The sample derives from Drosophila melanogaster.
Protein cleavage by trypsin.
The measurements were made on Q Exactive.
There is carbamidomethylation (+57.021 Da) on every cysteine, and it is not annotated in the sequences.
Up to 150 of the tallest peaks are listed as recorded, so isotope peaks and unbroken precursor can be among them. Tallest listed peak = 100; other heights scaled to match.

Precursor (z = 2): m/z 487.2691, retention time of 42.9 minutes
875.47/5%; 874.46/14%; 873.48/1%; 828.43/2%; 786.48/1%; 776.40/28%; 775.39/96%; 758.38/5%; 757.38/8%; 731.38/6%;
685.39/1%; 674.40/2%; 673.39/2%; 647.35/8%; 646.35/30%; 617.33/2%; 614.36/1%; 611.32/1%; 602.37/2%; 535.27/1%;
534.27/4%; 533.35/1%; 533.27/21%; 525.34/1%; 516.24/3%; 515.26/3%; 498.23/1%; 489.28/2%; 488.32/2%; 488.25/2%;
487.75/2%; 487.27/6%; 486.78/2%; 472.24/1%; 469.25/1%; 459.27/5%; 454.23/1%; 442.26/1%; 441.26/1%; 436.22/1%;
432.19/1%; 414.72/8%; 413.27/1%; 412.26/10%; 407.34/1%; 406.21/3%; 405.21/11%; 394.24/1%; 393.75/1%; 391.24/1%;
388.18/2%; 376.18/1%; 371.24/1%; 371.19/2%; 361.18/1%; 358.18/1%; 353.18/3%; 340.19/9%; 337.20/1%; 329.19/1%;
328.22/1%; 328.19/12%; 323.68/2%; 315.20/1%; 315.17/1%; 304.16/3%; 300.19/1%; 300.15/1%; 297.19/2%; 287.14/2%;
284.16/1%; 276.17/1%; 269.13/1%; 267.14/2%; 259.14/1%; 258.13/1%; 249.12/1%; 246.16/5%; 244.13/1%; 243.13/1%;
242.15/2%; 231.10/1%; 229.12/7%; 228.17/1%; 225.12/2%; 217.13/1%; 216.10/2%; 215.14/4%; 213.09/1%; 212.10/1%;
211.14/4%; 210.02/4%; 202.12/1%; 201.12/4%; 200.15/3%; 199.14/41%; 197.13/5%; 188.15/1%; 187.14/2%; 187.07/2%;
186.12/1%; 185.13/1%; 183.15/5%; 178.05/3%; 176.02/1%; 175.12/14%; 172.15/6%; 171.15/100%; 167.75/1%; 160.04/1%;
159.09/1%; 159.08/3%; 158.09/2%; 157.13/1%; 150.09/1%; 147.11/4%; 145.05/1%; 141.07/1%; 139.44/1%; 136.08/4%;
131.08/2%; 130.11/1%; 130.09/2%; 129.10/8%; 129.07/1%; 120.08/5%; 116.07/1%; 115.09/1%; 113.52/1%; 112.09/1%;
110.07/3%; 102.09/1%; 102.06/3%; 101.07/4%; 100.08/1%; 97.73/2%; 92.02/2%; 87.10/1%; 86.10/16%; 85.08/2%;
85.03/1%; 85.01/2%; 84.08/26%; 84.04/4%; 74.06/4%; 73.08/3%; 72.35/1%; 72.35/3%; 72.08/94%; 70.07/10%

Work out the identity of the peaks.
171.15 = a2 | 775.39 = y6 | 72.08 = imm(V) | 199.14 = b2 | 646.35 = y5 | 776.40 = y6 M+1 | 533.27 = y4 | 86.10 = imm(L/I) | 874.46 = y7 | 175.12 = y1 | 328.19 = b3 | 405.21 = y3 | 757.38 = y6-H2O | 647.35 = y5 M+1 | 229.12 = VE internal | 172.15 = a2 M+1 | 487.27 = precursor++ | 758.38 = y6-H2O M+1 | 875.47 = y7 M+1 | 215.14 = EI-CO internal | 201.12 = VE-CO internal | 534.27 = y4 M+1 | 84.04 = imm(E-H2O) | 74.06 = imm(T) | 101.07 = imm(Q) | 516.24 = y4-NH3 | 102.06 = imm(E) | 515.26 = y4-H2O | 73.08 = imm(V) M+1 | 353.18 = EIQ-H2O internal | 406.21 = y3 M+1 | 200.15 = b2 M+1 | 304.16 = y2 | 225.12 = EI-H2O internal | 371.19 = EIQ internal | 242.15 = IQ internal | 287.14 = y2-NH3 | 267.14 = y4++ | 323.68 = y5++ | 388.18 = y3-NH3 | 158.09 = y1-NH3 | 243.13 = EI internal | 258.13 = y4-H2O++ | 112.09 = imm(R-NH3) | 213.09 = TE-H2O internal | 329.19 = b3 M+1 | 300.19 = a3 | 315.17 = y5-NH3++ | 472.24 = EIQT internal | 535.27 = y4 M+2 | 87.10 = imm(L/I) M+1 | 231.10 = TE internal

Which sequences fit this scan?
VVEIQTER
Confidence in the match: 99%
Another precursor seems to contribute: FPNQNVTR (2+), giving 276.17 = y2 | 489.28 = y4 | 617.33 = y5 | 731.38 = y6 | 828.43 = y7